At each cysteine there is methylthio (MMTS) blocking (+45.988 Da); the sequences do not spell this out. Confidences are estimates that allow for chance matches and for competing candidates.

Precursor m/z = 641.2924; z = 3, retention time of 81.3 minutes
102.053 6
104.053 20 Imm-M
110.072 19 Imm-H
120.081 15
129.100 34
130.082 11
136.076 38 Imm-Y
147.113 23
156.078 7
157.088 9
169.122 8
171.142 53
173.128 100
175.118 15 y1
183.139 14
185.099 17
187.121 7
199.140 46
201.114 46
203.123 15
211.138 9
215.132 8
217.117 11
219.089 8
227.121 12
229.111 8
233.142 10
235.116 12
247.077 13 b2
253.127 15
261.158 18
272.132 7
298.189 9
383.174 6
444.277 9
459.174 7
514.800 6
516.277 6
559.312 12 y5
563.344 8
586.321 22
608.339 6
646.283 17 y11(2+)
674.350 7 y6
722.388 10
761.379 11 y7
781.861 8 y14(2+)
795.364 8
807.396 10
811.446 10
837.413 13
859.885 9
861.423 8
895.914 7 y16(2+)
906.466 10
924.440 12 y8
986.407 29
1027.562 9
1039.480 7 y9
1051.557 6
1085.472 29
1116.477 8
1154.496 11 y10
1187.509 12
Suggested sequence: MDIGTLHDDYSN[Deamidated]DVVAR, firm
Molecular formula: C80H124N22O31S; Theoretical neutral mass: 1920.8524 Da; Error: +1.6 ppm; Bonds covered: 11 of 16; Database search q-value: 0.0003

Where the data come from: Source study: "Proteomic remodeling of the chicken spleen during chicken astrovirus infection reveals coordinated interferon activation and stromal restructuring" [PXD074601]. The origin of the sample is Gallus gallus. Conditions of this sample: strain: specific-pathogen-free White Leghorn; material: spleen; time: 4 days post-infection. Proteins were subjected to digestion with trypsin. Instrument used: Q Exactive.